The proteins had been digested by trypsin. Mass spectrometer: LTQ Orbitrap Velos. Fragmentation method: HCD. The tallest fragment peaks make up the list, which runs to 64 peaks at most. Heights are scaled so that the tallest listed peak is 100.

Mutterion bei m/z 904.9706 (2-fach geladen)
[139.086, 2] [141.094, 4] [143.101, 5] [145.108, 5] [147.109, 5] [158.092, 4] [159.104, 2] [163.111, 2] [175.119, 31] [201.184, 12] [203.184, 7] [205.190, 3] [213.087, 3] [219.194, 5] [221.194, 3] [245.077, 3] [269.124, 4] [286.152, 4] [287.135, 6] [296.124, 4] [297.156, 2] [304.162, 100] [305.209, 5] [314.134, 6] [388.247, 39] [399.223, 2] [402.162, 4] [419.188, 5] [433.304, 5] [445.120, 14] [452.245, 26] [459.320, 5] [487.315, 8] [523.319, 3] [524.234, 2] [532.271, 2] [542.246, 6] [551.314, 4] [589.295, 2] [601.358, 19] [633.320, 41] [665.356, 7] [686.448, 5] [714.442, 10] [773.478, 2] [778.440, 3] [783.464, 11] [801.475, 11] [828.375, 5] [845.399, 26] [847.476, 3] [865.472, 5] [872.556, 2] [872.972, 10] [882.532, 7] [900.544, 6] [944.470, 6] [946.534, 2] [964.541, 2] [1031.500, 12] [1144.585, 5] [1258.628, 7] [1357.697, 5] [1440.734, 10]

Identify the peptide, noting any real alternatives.
(+304.21)-M(+15.99)VNLSVPDTIDER [0.99]

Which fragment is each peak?
| m/z | ion |
|---|---|
| 158.092 | y1-NH3 |
| 175.119 | y1 |
| 213.087 | internal-PD |
| 245.077 | internal-DE |
| 286.152 | y2-H2O |
| 287.135 | y2-NH3 |
| 296.124 | internal-PDT-H2O |
| 304.162 | y2 |
| 305.209 | intact tag |
| 314.134 | internal-PDT |
| 402.162 | y3-NH3 |
| 419.188 | y3 |
| 452.245 | b1 |
| 487.315 | b2-CH4SO |
| 523.319 | a2 |
| 532.271 | y4 |
| 542.246 | internal-PDTID |
| 551.314 | b2 |
| 601.358 | b3-CH4SO |
| 633.320 | y5 |
| 665.356 | b3 |
| 714.442 | b4-CH4SO |
| 778.440 | b4 |
| 801.475 | b5-CH4SO |
| 828.375 | y7-NH3 |
| 845.399 | y7 |
| 865.472 | b5 |
| 872.972 | parent-CH4SO^2+ |
| 900.544 | b6-CH4SO |
| 944.470 | y8 |
| 946.534 | b6-H2O |
| 964.541 | b6 |
| 1031.500 | y9 |
| 1144.585 | y10 |
| 1258.628 | y11 |
| 1357.697 | y12 |

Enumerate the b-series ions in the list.
b1, b2, b3, b4, b5 and b6.

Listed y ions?
y1, y2, y3, y4, y5, y7, y8, y9, y10, y11 and y12.